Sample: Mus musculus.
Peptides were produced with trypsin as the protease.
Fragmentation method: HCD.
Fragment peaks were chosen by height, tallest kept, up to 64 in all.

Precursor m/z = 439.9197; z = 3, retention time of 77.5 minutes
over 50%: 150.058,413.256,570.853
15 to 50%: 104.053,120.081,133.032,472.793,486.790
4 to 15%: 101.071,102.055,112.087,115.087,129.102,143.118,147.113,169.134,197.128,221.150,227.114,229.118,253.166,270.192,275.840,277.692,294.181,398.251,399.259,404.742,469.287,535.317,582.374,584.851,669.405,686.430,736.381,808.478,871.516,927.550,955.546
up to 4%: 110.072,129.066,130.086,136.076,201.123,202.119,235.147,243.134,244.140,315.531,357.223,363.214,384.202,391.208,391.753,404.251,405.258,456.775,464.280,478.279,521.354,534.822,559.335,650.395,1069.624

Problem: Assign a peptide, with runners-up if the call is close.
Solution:
- LRQALSRFPVM	99%

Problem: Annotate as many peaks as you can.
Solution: [(150.058, "y1"), (736.381, "y6"), (270.192, "b2"), (398.251, "b3"), (469.287, "b4"), (235.147, "b4(2+)"), (582.374, "b5"), (669.405, "b6"), (413.256, "b7(2+)"), (486.790, "b8(2+)"), (1069.624, "b9"), (535.317, "b9(2+)"), (584.851, "b10(2+)"), (253.166, "b2-NH3"), (808.478, "b7-NH3"), (404.251, "b7-H2O(2+)"), (404.742, "b7-NH3(2+)"), (955.546, "b8-NH3"), (478.279, "b8-NH3(2+)"), (169.134, "internal PV-CO"), (197.128, "internal PV"), (201.123, "internal LS"), (244.140, "internal SR"), (357.223, "internal LSR"), (391.208, "internal SRF"), (101.071, "imm(Q)"), (104.053, "imm(M)"), (112.087, "imm(R-NH3)"), (120.081, "imm(F)")]